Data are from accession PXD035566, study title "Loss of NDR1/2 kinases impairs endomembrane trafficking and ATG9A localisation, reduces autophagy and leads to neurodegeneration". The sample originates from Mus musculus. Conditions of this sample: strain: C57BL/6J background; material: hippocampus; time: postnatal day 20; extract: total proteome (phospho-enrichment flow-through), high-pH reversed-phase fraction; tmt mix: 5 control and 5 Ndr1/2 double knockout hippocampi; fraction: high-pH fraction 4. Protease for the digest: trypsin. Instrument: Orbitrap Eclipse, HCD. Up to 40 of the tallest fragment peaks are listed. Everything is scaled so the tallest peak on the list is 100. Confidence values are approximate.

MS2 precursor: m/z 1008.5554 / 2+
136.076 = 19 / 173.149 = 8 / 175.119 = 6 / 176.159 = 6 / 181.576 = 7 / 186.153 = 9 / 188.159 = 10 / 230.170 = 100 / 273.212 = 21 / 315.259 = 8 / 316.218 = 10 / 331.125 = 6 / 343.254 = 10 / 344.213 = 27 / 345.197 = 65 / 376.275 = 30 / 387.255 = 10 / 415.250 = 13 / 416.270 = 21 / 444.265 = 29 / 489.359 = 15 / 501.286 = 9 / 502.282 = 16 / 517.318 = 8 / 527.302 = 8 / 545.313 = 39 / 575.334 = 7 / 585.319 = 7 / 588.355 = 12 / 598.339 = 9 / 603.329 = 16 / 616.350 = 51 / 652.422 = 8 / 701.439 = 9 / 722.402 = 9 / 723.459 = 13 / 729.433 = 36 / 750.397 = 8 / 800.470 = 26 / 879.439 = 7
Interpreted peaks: 136.08 [imm Y], 230.17 [tag ion], 331.13 [SQD internal], 345.20 [b1], 376.28 [y1], 416.27 [a2], 444.27 [b2], 489.36 [y2], 517.32 [a3], 545.31 [b3], 588.36 [a4], 598.34 [b4-H2O], 616.35 [b4], 652.42 [y3], 701.44 [a5], 723.46 [y4], 729.43 [b5], 800.47 [b6]
Putative peptide: (tmt)-DVTALAYSQDAYLK(tmt)
Confidence: 99%
Modifications: a TMT 6/10/11-plex tag on the N-terminus and a TMT 6/10/11-plex tag on K14
Molecular formula: C86[13C]8H148N18[15N]2O28
Precursor mass error: -0.9 ppm
Share of listed intensity explained: 68%
Cleavages seen: 10 of 13
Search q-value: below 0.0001
From protein: Rho GTPase-activating protein 21 (Arhgap21, B7ZCJ1)
Residues: 177-190
Species: Mus musculus
Neutral mass: 2015.096 Da